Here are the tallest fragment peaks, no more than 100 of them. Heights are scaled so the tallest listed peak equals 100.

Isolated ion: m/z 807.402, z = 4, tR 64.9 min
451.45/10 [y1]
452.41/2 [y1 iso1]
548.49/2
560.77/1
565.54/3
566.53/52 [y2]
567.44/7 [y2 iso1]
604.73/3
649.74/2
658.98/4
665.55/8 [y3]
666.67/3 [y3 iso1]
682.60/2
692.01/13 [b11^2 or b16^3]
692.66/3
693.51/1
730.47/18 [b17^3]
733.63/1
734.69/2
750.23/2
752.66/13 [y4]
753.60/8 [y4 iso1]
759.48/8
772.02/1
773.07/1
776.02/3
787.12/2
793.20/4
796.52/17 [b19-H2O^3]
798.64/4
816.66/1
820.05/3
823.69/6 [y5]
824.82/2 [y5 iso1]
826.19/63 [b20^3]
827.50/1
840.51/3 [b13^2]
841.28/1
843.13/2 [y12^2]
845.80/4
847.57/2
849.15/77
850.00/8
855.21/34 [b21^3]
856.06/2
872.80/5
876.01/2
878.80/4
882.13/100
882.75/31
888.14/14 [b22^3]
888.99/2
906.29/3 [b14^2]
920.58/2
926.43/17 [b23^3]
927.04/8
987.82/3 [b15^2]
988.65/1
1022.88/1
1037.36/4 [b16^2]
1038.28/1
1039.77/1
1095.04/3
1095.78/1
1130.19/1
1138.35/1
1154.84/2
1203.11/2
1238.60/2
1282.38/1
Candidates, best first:
#1 [TMTpro]-GIPVMGHSEGIC[Carbamidomethyl]HMYVDSEASVDK[TMTpro], 0.99
Modified residues: a TMTpro tag on the N-terminus, carbamidomethylation on C12 and a TMTpro tag on K24
Calculated monoisotopic mass: 3225.5754 Da
Share of listed intensity explained: 49%
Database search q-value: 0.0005

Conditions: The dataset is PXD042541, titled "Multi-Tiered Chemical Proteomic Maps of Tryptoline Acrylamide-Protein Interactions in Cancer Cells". The sample analysed here came from Homo sapiens. Recorded for this sample: strain: Ramos; material: cells. Digestion was done with trypsin. Fragmented using CID. The fragment scans are low resolution (about ±0.5 m/z).